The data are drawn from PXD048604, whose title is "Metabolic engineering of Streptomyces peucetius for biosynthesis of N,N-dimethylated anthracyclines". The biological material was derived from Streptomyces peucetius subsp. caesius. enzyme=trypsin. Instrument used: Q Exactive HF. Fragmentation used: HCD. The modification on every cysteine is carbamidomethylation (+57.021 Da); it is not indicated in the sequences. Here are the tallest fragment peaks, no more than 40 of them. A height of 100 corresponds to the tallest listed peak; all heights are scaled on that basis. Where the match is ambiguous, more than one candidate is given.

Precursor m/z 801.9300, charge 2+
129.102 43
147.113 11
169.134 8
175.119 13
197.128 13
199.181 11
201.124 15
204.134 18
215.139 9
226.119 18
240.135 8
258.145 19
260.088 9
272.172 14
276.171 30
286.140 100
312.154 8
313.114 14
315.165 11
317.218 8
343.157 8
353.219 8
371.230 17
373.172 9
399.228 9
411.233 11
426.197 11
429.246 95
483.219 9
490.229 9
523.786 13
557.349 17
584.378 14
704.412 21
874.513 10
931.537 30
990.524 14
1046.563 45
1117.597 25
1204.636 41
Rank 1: GDLLSAN(deam)GGIFKPQGK
Probability: 99%
Close rivals: n/a
Chemical formula: C71H115N19O23; Theoretical neutral mass: 1601.8413 Da; Share of listed intensity explained: 73%; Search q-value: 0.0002; Protein's organism: Streptomyces peucetius; Precursor neutral mass: 1601.845 Da
Identified fragments: 147.113 y1; 204.134 y2; 429.246 y4; 704.412 y6; 874.513 y8; 931.537 y9; 1046.563 y10; 523.786 y10^2; 1117.597 y11; 1204.636 y12; 286.140 b3; 399.228 b4; 129.102 y1-H2O; 315.165 y3-NH3; 411.233 y4-H2O; 258.145 a3; 371.230 a4; 201.124 internal LS; 226.119 internal PQ; 276.171 internal FK